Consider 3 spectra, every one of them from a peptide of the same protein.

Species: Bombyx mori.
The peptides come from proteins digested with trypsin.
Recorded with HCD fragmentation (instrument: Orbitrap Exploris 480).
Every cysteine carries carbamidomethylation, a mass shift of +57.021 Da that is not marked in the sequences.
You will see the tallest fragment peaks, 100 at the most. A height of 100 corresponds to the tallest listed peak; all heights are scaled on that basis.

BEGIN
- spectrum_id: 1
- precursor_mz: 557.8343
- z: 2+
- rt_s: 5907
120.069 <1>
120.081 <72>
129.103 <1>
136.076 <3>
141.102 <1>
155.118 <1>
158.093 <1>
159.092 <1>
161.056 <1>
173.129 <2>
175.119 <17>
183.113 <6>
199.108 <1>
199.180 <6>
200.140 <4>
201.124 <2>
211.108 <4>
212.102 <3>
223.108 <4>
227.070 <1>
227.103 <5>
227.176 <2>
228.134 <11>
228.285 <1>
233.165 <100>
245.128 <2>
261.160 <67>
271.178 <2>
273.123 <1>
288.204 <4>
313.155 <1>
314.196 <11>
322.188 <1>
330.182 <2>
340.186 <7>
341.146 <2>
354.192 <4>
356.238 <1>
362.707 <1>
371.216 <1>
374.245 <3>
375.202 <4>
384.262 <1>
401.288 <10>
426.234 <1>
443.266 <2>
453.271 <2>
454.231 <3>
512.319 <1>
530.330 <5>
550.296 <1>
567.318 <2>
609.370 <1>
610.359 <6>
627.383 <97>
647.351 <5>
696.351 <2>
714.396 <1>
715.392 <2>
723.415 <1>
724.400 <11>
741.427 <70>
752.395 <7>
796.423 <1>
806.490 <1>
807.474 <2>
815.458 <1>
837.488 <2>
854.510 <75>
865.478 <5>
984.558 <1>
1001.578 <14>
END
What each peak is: 175.12: y1; 288.20: y2; 401.29: y3; 530.33: y4; 627.38: y5; 314.20: y5++; 741.43: y6; 371.22: y6++; 854.51: y7; 1001.58: y8; 261.16: b2; 374.25: b3; 158.09: y1-NH3; 271.18: y2-NH3; 384.26: y3-NH3; 512.32: y4-H2O; 609.37: y5-H2O; 610.36: y5-NH3; 723.42: y6-H2O; 724.40: y6-NH3; 362.71: y6-NH3++; 837.49: y7-NH3; 984.56: y8-NH3; 356.24: b3-H2O; 233.17: a2; 199.11: int(PE-CO); 199.18: int(II-CO); 200.14: int(IN-CO); 212.10: int(NP); 227.10: int(PE); 227.18: int(II); 228.13: int(IN); 340.19: int(PEI); 341.15: int(NPE); 375.20: int(FIN); 453.27: int(PEII); 454.23: int(INPE); 120.08: imm. F
Hits:
1) LFINPEIIR	confident

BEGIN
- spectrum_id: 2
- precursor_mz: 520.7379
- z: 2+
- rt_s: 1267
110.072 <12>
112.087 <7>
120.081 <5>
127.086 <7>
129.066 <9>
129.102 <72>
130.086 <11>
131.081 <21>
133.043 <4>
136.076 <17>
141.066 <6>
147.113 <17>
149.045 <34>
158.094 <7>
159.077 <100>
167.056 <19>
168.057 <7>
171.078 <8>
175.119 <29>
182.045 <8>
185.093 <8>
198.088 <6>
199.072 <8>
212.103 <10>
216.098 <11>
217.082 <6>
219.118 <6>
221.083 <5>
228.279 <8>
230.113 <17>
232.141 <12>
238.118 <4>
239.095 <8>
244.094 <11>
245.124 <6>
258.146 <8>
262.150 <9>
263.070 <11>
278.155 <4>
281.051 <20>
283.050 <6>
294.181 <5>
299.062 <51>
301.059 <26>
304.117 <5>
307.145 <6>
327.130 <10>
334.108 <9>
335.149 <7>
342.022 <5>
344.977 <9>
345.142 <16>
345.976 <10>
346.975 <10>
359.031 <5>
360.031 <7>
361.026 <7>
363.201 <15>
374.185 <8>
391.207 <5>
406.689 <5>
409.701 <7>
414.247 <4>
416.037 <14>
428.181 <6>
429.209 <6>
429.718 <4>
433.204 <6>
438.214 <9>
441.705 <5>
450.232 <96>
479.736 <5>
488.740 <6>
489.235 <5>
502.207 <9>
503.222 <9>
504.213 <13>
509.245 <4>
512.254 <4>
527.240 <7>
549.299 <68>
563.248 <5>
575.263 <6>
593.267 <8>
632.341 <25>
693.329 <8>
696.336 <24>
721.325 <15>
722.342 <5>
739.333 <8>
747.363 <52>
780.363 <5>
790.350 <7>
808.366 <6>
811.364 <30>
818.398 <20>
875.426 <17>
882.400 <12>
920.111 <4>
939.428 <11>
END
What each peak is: 175.12: y1; 262.15: y2; 363.20: y3; 450.23: y4; 549.30: y5; 696.34: y6; 811.36: y7; 882.40: y8; 441.71: y8++; 939.43: y9; 159.08: b2; 230.11: b3; 345.14: b4; 158.09: y1-NH3; 245.12: y2-NH3; 433.20: y4-NH3; 632.34: y6-CH4SO; 747.36: y7-CH4SO; 818.40: y8-CH4SO; 875.43: y9-CH4SO; 141.07: b2-H2O; 212.10: b3-H2O; 327.13: b4-H2O; 428.18: b5-CH4SO; 131.08: a2; 488.74: precursor-CH4SO++; 244.09: int(GAD); 334.11: int(ADM(ox)); 112.09: imm. R-NH3
Hits:
1) TGADM(ox)VSTSR	confident

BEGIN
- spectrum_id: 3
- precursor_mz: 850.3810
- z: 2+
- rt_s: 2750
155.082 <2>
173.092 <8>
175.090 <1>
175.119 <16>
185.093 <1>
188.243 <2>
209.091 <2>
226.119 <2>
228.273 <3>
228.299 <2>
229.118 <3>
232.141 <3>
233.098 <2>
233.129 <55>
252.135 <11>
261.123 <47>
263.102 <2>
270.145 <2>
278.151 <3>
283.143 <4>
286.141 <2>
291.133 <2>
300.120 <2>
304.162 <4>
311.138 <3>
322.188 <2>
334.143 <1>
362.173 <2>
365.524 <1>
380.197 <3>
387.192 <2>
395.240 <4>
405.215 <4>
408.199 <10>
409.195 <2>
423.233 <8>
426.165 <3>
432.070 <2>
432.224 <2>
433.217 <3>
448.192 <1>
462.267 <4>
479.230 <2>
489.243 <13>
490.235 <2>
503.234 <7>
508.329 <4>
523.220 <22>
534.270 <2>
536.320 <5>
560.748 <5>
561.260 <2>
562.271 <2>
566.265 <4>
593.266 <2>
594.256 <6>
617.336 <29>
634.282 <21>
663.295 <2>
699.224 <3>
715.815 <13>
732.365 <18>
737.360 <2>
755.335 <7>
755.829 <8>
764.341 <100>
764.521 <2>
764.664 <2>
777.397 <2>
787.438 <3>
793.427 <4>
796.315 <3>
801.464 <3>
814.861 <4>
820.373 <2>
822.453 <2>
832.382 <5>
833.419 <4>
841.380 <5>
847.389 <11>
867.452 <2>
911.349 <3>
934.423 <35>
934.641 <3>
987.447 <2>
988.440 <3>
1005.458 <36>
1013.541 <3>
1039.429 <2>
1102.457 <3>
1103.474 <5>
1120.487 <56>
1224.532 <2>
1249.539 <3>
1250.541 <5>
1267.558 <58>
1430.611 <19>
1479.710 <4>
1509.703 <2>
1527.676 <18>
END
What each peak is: 175.12: y1; 304.16: y2; 432.22: y3; 489.24: y4; 617.34: y5; 732.37: y6; 847.39: y7; 934.42: y8; 1005.46: y9; 503.23: y9++; 1120.49: y10; 560.75: y10++; 1267.56: y11; 634.28: y11++; 1430.61: y12; 715.82: y12++; 1527.68: y13; 764.34: y13++; 814.86: y14++; 173.09: b2; 270.15: b3; 987.45: y9-H2O; 988.44: y9-NH3; 1249.54: y11-H2O; 755.34: y13-H2O++; 755.83: y13-NH3++; 155.08: b2-H2O; 252.14: b3-H2O; 562.27: b5-H2O; 1250.54: b12-H2O; 841.38: precursor-H2O++; 233.13: int(PY-CO); 261.12: int(PY); 263.10: int(FD); 283.14: int(YF-CO); 311.14: int(YF); 362.17: int(TPY); 426.17: int(YFD); 523.22: int(PYFD); 594.26: int(PYFDA)
Hits:
1) ATPYFDASDDKGQER	confident

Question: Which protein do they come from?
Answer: Proteasome 26S non-ATPase subunit 12 (692900, Q2F5W8).

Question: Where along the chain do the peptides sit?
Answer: TGADMVSTSR (59-68), LFINPEIIR (303-311), ATPYFDASDDKGQER (325-339).

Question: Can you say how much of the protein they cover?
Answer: 8% (34 of 450 residues).